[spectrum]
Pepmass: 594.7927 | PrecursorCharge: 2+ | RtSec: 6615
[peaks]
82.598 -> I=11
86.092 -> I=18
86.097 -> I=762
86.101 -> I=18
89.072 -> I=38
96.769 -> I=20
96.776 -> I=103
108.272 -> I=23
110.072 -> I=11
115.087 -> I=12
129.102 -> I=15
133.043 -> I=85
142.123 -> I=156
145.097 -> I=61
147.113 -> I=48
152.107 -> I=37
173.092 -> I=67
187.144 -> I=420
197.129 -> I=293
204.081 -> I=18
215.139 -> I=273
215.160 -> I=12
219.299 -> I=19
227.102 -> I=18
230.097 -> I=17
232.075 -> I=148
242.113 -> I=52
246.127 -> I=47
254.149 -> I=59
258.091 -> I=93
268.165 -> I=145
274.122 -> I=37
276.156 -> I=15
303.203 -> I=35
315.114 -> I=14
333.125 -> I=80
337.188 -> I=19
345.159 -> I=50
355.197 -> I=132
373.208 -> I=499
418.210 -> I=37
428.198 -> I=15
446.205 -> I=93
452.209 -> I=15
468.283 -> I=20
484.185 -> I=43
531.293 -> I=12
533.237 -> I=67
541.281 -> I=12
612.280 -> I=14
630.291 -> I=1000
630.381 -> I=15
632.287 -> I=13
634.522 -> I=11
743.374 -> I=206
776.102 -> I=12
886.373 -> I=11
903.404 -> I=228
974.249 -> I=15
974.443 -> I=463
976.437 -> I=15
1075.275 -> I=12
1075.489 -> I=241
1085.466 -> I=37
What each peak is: {"86.097": "imm. L/I", "129.102": "y1-18", "133.043": "imm. C(cam)", "145.097": "internal TA-28", "147.113": "y1", "173.092": "internal TA", "187.144": "a2", "197.129": "b2-18", "204.081": "internal AC(cam)-28", "215.139": "b2", "227.102": "internal PE", "230.097": "internal PC(cam)-28", "232.075": "internal AC(cam)", "246.127": "internal C(cam)I-28", "258.091": "internal PC(cam)", "268.165": "b3-18", "274.122": "internal C(cam)I", "276.156": "y2", "315.114": "internal TAC(cam)-18", "333.125": "internal TAC(cam)", "345.159": "internal AC(cam)I", "355.197": "y3-18", "373.208": "y3", "418.210": "a4", "428.198": "b4-18", "446.205": "b4", "452.209": "y7^2+", "484.185": "internal PC(cam)PE", "533.237": "y4", "541.281": "b5-18", "612.280": "y5-18", "630.291": "y5", "743.374": "y6", "886.373": "y7-17", "903.404": "y7", "974.443": "y8", "1075.489": "y9"}
First choice: ITAC(cam)IPC(cam)PEK
Estimated confidence: 0.99
Mods: carbamidomethylation on C4 and carbamidomethylation on C7; Monoisotopic mass: 1187.5679 Da; Mass error: +2.5 ppm; Bonds covered: 9 of 9; Residues the ladder does not order: none

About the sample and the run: The peptides result from digestion with trypsin. The fragmentation method was HCD, and the measurements were made on Q Exactive.